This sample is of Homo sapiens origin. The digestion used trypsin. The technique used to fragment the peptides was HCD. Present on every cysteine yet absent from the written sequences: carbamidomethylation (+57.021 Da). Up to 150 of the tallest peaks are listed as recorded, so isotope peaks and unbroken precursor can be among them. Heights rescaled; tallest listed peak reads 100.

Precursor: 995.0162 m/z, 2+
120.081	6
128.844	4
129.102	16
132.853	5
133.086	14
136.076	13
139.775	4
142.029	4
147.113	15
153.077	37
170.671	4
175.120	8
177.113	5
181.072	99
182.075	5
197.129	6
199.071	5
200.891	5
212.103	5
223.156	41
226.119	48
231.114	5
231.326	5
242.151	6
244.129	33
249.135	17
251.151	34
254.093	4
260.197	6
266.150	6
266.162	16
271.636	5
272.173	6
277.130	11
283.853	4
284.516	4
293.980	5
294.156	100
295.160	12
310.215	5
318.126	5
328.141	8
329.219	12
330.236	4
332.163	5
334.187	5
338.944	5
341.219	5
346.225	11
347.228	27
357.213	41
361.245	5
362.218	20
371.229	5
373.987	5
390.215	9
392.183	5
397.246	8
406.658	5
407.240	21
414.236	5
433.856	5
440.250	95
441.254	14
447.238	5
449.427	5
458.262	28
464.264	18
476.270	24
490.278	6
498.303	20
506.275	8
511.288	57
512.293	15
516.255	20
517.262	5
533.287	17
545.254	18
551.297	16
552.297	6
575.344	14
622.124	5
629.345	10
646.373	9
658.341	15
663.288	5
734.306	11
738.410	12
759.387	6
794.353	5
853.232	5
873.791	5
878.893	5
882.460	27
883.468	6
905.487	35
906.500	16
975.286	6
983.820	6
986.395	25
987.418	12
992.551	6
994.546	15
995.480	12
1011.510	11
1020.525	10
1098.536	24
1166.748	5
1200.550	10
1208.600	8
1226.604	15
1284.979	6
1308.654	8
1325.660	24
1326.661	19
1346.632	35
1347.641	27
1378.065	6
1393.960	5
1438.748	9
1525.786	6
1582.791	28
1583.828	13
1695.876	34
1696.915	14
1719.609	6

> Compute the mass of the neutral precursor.
1988.018 Da. Working: subtract the proton mass 1.00728 from the m/z, then multiply by 2.

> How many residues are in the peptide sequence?
18 residues in total.

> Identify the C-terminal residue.
Lysine, K.

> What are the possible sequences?
#1 [Carbamyl]-HILGSIVQSEGSYVESLK (very strong)

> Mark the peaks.
mz,ion
129.102,y1-H2O
136.076,imm Y
147.113,y1
153.077,a1
181.072,b1
182.075,b1 13C
260.197,y2
266.162,a2
294.156,b2
295.160,b2 13C
329.219,y3-H2O
341.219,IVQ internal
347.228,y3
357.213,GSIV internal
371.229,ILGS internal
392.183,YVE internal
407.240,b3
458.262,y4-H2O
464.264,b4
476.270,y4
533.287,b5-H2O
551.297,b5
552.297,b5 13C
575.344,y5
646.373,b6-H2O
738.410,y6
882.460,y8
883.468,y8 13C
1011.510,y9
1098.536,y10
1208.600,y11-H2O
1226.604,y11
1308.654,y12-NH3
1325.660,y12
1326.661,y12 13C
1438.748,y13
1525.786,y14
1582.791,y15
1695.876,y16

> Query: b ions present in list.
b1, b2, b3, b4 and b5.

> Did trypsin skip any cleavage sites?
None were missed.

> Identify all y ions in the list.
y1, y2, y3, y4, y5, y6, y8, y9, y10, y11, y12, y13, y14, y15 and y16.